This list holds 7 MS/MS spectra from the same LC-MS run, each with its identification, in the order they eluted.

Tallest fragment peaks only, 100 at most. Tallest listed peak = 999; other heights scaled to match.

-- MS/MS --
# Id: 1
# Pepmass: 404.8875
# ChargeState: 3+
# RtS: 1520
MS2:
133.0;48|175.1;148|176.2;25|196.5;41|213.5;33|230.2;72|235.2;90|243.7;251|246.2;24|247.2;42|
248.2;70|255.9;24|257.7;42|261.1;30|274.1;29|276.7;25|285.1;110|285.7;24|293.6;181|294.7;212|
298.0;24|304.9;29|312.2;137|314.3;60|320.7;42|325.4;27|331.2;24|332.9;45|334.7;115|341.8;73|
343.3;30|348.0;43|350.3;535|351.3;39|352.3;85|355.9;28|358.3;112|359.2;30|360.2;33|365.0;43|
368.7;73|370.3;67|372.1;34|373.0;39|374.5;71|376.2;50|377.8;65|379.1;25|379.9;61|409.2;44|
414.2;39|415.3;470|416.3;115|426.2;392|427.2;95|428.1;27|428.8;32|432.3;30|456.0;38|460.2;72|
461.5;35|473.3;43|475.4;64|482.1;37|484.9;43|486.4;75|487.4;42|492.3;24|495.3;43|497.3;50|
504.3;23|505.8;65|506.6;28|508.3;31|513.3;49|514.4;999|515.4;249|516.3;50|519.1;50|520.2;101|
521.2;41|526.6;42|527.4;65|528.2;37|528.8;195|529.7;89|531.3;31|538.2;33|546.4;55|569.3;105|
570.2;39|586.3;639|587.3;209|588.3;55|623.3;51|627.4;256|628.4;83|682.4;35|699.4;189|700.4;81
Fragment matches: 175.1 -> y1; 312.2 -> y2; 426.2 -> y3; 586.3 -> y4; 293.6 -> y4²⁺; 699.4 -> y5; 350.3 -> y5²⁺; 358.3 -> b1; 415.3 -> b2; 514.4 -> b3; 627.4 -> b4; 520.2 -> b7²⁺; 569.3 -> y4-NH3; 486.4 -> a3; 359.2 -> b1 isotope; 416.3 -> b2 isotope; 427.2 -> y3 isotope; 515.4 -> b3 isotope; 570.2 -> y4-NH3 isotope; 587.3 -> y4 isotope; 628.4 -> b4 isotope; 700.4 -> y5 isotope
Sequences that fit:
  (tmt)-QGVLC(cam)NHR | very strong, 99%

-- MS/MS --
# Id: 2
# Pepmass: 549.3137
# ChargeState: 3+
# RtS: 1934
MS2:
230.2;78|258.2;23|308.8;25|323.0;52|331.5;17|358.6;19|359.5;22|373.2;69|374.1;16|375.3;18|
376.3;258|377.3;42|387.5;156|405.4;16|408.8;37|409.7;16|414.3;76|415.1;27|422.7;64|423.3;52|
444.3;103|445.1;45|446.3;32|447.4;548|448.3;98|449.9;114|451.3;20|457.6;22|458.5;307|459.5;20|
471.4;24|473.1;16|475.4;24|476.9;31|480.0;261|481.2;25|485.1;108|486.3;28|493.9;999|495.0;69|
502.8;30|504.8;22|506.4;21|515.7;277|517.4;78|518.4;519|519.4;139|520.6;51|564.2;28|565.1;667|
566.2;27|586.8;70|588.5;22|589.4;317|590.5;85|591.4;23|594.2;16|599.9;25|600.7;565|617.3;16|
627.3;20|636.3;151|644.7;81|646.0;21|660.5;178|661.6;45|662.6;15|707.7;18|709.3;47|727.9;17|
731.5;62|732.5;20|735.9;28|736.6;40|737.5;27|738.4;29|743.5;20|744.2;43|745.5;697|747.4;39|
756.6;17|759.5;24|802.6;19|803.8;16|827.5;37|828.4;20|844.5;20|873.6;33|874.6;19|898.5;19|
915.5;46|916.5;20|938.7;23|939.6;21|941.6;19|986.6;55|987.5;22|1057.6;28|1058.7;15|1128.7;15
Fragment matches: 376.3 -> y1; 447.4 -> y2; 518.4 -> y3; 589.4 -> y4; 660.5 -> y5; 731.5 -> y6; 802.6 -> y7; 873.6 -> y8; 644.7 -> y11²⁺; 387.5 -> b4²⁺; 915.5 -> b6; 458.5 -> b6²⁺; 986.6 -> b7; 493.9 -> b7²⁺; 1057.6 -> b8; 565.1 -> b9²⁺; 600.7 -> b10²⁺; 636.3 -> b11²⁺; 485.1 -> b7-H2O²⁺ or b7-NH3²⁺; 377.3 -> y1 isotope; 448.3 -> y2 isotope; 519.4 -> y3 isotope; 590.5 -> y4 isotope; 661.6 -> y5 isotope; 732.5 -> y6 isotope; 874.6 -> y8 isotope; 916.5 -> b6 isotope; 987.5 -> b7 isotope; 1058.7 -> b8 isotope
Sequences that fit:
  (tmt)-EREEAAAAAAAK(tmt) | very strong, 99%

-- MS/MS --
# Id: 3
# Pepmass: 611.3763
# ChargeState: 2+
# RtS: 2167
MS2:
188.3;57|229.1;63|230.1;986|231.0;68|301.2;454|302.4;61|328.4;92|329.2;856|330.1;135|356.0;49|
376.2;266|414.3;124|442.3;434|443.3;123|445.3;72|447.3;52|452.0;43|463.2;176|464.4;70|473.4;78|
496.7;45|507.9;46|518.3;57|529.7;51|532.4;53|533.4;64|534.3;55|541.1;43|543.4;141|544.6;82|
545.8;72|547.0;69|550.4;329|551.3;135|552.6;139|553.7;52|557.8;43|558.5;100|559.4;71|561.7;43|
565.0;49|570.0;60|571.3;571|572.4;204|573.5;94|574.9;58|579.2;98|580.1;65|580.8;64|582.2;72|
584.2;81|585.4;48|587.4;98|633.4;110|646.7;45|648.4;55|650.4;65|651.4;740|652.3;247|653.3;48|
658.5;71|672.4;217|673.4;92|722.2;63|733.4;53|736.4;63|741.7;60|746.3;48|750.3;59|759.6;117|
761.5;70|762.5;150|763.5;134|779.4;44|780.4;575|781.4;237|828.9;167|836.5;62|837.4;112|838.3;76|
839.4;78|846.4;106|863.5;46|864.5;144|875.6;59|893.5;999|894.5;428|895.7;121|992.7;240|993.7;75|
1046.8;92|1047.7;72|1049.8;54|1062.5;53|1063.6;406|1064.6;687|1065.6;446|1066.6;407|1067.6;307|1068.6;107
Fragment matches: 376.2 -> y1; 463.2 -> y2; 550.4 -> y3; 651.4 -> y4; 780.4 -> y5; 893.5 -> y6; 447.3 -> y6²⁺; 329.2 -> b1; 442.3 -> b2; 571.3 -> b3; 672.4 -> b4; 846.4 -> b6; 445.3 -> y2-H2O; 633.4 -> y4-H2O; 301.2 -> a1; 414.3 -> a2; 543.4 -> a3; 443.3 -> b2 isotope; 464.4 -> y2 isotope; 551.3 -> y3 isotope; 572.4 -> b3 isotope; 652.3 -> y4 isotope; 673.4 -> b4 isotope; 781.4 -> y5 isotope; 894.5 -> y6 isotope
Sequences that fit:
  (tmt)-VIETSSK(tmt) | very strong, 99%

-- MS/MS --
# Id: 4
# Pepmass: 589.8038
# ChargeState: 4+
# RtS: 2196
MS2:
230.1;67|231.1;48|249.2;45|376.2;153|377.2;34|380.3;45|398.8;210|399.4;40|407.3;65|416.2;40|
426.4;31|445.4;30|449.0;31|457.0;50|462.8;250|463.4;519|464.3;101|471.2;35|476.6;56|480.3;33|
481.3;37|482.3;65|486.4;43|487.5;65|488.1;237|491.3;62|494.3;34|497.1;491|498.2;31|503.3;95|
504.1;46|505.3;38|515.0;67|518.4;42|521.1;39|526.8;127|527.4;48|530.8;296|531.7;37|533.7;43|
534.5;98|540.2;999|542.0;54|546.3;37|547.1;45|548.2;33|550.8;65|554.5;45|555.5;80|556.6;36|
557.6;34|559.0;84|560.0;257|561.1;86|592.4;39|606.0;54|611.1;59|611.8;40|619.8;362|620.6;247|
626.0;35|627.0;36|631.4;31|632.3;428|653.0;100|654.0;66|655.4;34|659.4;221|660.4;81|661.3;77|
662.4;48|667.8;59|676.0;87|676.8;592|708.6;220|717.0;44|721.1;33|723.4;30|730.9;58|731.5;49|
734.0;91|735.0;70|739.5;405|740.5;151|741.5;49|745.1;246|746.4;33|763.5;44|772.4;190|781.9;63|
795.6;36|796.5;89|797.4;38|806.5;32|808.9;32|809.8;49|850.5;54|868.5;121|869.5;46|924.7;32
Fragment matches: 376.2 -> y1; 463.4 -> y2; 592.4 -> y3; 739.5 -> y4; 868.5 -> y5; 503.3 -> y6²⁺; 560.0 -> y7²⁺; 653.0 -> y9²⁺; 659.4 -> b5; 796.5 -> b6; 398.8 -> b6²⁺; 462.8 -> b7²⁺; 526.8 -> b8²⁺; 619.8 -> b10²⁺; 676.8 -> b11²⁺; 745.1 -> b12²⁺; 497.1 -> b12³⁺; 540.2 -> b13³⁺; 632.3 -> b15³⁺; 445.4 -> y2-H2O; 850.5 -> y5-H2O; 377.2 -> y1 isotope; 464.3 -> y2 isotope; 660.4 -> b5 isotope; 740.5 -> y4 isotope; 797.4 -> b6 isotope; 869.5 -> y5 isotope
Sequences that fit:
  (tmt)-GTAAEHQQGELHEFESK(tmt) | very strong, 99%

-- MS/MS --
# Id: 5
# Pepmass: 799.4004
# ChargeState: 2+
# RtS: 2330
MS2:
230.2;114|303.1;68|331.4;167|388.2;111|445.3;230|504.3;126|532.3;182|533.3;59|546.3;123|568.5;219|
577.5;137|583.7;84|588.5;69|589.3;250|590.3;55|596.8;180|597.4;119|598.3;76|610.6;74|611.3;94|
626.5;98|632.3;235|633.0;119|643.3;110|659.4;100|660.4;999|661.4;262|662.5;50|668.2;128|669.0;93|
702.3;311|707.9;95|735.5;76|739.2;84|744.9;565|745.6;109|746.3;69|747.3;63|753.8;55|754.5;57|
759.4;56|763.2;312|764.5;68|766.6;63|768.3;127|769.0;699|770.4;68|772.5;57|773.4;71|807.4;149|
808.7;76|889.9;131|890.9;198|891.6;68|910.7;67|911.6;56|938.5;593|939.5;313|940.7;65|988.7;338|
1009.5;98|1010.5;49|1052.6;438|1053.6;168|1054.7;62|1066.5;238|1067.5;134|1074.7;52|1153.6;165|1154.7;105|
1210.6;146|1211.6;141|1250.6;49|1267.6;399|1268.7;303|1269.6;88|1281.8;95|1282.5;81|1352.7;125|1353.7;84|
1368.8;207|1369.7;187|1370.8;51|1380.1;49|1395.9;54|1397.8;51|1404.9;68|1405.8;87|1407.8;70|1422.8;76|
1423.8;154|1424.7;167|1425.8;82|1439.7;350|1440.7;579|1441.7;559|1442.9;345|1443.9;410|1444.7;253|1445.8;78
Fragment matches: 546.3 -> y6; 807.4 -> y8; 938.5 -> y9; 1009.5 -> y10; 1066.5 -> y11; 577.5 -> y12²⁺; 1267.6 -> y14; 532.3 -> b4; 589.3 -> b5; 1052.6 -> b9; 1352.7 -> b13; 1423.8 -> b14; 1250.6 -> y14-NH3; 773.4 -> b7-H2O; 303.1 -> a1; 504.3 -> a4; 632.3 -> a6; 388.2 -> y4 or b2; 445.3 -> y5 or b3; 643.3 -> y7-NH3 or b6-NH3; 660.4 -> y7 or b6; 1153.6 -> y12 or b10; 1210.6 -> y13 or b11; 533.3 -> b4 isotope; 590.3 -> b5 isotope; 939.5 -> y9 isotope; 1010.5 -> y10 isotope; 1053.6 -> b9 isotope; 1067.5 -> y11 isotope; 1268.7 -> y14 isotope; 1353.7 -> b13 isotope; 1424.7 -> b14 isotope
Sequences that fit:
  (tmt)-TGGSGAMFNTGAAAR | very strong, 99%

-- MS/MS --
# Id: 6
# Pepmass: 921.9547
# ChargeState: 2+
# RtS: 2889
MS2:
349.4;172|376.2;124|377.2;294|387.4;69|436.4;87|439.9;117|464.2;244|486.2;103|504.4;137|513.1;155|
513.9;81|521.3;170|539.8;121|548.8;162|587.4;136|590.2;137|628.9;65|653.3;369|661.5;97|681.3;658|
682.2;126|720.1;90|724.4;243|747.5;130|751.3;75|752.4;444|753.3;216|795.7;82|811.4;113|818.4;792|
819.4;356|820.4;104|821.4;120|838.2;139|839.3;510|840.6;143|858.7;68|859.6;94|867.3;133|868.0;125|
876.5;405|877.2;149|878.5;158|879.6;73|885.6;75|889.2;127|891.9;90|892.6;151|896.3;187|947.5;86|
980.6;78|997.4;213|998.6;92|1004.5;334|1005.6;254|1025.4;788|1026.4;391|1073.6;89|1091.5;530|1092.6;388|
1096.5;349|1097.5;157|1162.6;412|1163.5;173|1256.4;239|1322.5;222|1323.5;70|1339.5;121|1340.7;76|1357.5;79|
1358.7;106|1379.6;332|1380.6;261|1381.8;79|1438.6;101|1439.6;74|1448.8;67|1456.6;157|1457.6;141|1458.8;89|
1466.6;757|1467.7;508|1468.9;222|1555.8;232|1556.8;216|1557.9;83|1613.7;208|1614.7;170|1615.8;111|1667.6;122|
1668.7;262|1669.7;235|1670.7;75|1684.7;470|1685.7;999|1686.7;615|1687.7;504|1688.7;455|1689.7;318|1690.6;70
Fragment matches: 387.4 -> y3; 486.2 -> y4; 587.4 -> y5; 747.5 -> y6; 818.4 -> y7; 947.5 -> y8; 1004.5 -> y9; 1091.5 -> y10; 1162.6 -> y11; 1322.5 -> y12; 1379.6 -> y13; 1466.6 -> y14; 377.2 -> b1; 464.2 -> b2; 521.3 -> b3; 681.3 -> b4; 752.4 -> b5; 839.3 -> b6; 896.3 -> b7; 1025.4 -> b8; 1096.5 -> b9; 1256.4 -> b10; 1357.5 -> b11; 1456.6 -> b12; 1555.8 -> b13; 1668.7 -> b14; 1448.8 -> y14-H2O; 821.4 -> b6-H2O; 878.5 -> b7-H2O; 1339.5 -> b11-H2O; 1438.6 -> b12-H2O; 436.4 -> a2; 653.3 -> a4; 724.4 -> a5; 811.4 -> a6; 682.2 -> b4 isotope; 753.3 -> b5 isotope; 819.4 -> y7 isotope; 879.6 -> b7-H2O isotope; 1005.6 -> y9 isotope; 1026.4 -> b8 isotope; 1092.6 -> y10 isotope; 1097.5 -> b9 isotope; 1163.5 -> y11 isotope; 1323.5 -> y12 isotope; 1340.7 -> b11-H2O isotope; 1380.6 -> y13 isotope; 1439.6 -> b12-H2O isotope; 1457.6 -> b12 isotope; 1467.7 -> y14 isotope; 1556.8 -> b13 isotope; 1669.7 -> b14 isotope
Sequences that fit:
  (tmt)-FSGC(cam)ASGEAC(cam)TVVLR | very strong, 99%

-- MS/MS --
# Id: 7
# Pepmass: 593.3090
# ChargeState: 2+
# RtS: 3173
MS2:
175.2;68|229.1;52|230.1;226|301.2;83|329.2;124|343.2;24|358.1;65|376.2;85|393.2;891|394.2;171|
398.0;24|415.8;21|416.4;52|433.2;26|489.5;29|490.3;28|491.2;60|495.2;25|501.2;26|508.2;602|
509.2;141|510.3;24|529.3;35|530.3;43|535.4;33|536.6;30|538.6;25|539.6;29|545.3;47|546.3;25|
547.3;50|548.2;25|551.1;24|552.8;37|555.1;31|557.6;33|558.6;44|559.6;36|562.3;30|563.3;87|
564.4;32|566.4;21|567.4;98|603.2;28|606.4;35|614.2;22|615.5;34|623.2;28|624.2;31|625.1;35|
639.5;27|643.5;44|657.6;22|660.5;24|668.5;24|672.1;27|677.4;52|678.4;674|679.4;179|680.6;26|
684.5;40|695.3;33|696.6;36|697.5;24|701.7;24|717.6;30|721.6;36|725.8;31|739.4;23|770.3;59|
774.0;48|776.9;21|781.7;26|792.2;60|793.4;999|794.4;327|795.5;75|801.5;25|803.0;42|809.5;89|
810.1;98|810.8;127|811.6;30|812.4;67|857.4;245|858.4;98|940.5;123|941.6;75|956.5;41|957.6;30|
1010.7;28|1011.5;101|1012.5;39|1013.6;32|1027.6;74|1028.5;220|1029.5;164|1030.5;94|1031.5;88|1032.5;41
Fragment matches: 175.2 -> y1; 393.2 -> y3; 508.2 -> y4; 623.2 -> y5; 770.3 -> y6; 857.4 -> y7; 329.2 -> b1; 563.3 -> b3; 678.4 -> b4; 793.4 -> b5; 940.5 -> b6; 1011.5 -> b7; 376.2 -> y3-NH3; 545.3 -> b3-H2O; 301.2 -> a1; 394.2 -> y3 isotope; 509.2 -> y4 isotope; 564.4 -> b3 isotope; 679.4 -> b4 isotope; 794.4 -> b5 isotope; 858.4 -> y7 isotope; 941.6 -> b6 isotope; 1012.5 -> b7 isotope
Sequences that fit:
  (tmt)-VSFDDFAR | very strong, 99%

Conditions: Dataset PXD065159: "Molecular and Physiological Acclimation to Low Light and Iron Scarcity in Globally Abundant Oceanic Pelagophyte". The sample was sourced from Pelagomonas calceolata. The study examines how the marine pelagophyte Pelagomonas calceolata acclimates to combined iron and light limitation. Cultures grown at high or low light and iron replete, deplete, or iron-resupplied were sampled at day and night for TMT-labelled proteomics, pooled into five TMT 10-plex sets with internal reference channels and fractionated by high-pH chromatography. Recorded for this sample: strain: CCMP1756; material: cells; medium: Aquil synthetic seawater; mixed conditions: iron replete, deplete and resupply at high and low light, day and night, plus pooled reference; fraction: 9. Enzymatic digestion was performed using trypsin. The spectra come from LTQ Orbitrap Velos, and fragmentation was by CID. Expect fragment mass errors of up to 0.5 m/z.